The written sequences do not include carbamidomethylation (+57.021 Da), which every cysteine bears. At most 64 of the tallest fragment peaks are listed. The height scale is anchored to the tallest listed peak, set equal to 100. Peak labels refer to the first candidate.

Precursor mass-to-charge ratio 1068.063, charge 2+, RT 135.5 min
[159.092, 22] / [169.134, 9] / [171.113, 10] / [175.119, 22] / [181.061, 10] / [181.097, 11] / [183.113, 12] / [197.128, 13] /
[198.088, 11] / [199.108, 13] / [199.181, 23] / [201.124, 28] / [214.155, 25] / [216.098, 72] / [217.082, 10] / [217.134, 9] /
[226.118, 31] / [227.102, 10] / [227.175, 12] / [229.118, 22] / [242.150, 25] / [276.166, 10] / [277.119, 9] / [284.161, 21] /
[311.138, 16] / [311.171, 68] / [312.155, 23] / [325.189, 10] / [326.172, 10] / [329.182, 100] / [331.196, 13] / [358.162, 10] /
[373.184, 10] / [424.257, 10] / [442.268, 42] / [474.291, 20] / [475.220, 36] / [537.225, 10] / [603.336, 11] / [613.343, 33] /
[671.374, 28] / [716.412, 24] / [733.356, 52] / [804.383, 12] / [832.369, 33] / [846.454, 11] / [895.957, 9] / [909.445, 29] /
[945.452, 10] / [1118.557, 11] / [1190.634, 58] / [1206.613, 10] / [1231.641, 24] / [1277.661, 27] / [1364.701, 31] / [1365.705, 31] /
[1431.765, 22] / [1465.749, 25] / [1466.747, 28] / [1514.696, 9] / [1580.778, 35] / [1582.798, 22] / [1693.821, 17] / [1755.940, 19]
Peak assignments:
  474.291 y4
  603.336 y5
  716.412 y6
  1190.634 y10
  1277.661 y11
  1364.701 y12
  1465.749 y13
  1580.778 y14
  201.124 b2
  329.182 b3
  442.268 b4
  183.113 b2-H2O
  311.171 b3-H2O
  312.155 b3-NH3
  424.257 b4-H2O
  358.162 internal-LED
  475.220 internal-PTFE
  1365.705 y12 M+1
  1466.747 y13 M+1
ID: ISQLLDTSSPTFELEDLVK
Estimated confidence: firm, 99%
Modifications: none; Chemical formula: C95H155N21O34; Calculated monoisotopic mass: 2134.1045 Da; Cleavages seen: 11 of 18; Species: Homo sapiens; Observed mass: 2134.111 Da

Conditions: Sample from Homo sapiens. Sample conditions: strain: HEK-293; material: cells. MS/MS fragmentation: HCD.